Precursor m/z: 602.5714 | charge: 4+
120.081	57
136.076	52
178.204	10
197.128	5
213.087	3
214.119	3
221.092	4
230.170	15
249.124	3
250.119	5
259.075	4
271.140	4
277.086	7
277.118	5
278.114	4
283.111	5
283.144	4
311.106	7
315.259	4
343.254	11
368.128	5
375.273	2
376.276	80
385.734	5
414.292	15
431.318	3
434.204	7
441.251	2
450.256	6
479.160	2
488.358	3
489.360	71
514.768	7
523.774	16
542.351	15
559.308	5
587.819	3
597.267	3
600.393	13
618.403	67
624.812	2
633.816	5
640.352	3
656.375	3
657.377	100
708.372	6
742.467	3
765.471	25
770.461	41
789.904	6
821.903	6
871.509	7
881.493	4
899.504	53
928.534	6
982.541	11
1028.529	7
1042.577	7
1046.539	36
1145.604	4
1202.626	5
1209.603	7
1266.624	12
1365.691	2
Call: [TMT6plex]-IAQDLEM[Oxidation]YGVNYFEIK[TMT6plex]
Chance of being right: 99%
Alternative assignments: none
PTMs: a TMT 6/10/11-plex tag on the N-terminus, oxidation on M7 and a TMT 6/10/11-plex tag on K16 | Calculated mass: 2406.2547 Da | Precursor mass error: +0.8 ppm | Explained intensity: 88% | Bonds covered: 15 of 15 | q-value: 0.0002 | Source protein: Radixin (Rdx, P26043) | Protein positions: 194-209 | Measured neutral mass: 2406.256 Da
Fragment annotation:
657.377,b4
376.276,y1
489.360,y2
618.403,y3
120.081,immonium F
899.504,b6
136.076,immonium Y
770.461,b5
1046.539,b7
765.471,y4
542.351,b3
414.292,b2
230.170,tag ion
600.393,y3-18
1266.624,b9
343.254,b1
982.541,b7-64
277.086,internal EM[Oxidation]
1042.577,y6
434.204,internal YGVN
1209.603,b8
871.509,a6
1028.529,b7-18
311.106,internal M[Oxidation]Y
928.534,y5
277.118,internal FE
368.128,internal M[Oxidation]YG
250.119,internal NY-28
1202.626,b9-64
283.111,internal M[Oxidation]Y-28
221.092,internal YG
881.493,b6-18
315.259,a1
259.075,internal EM[Oxidation]-18
278.114,internal NY
1145.604,b8-64
271.140,internal GVN
640.352,b4-17
742.467,a5
249.124,internal FE-28
214.119,internal VN
1365.691,b10

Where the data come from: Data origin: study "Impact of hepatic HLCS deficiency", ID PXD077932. Sample from Mus musculus. Recorded for this sample: run type: fraction series; material: liver; genotype: Hlcs floxed; time: 24 h fasted; tmt mix: eGFP-injected control and iCre-injected Hlcs liver knockout; fraction: 6. The protease used was trypsin. Instrument used: Orbitrap Fusion Lumos. Fragmentation used: HCD.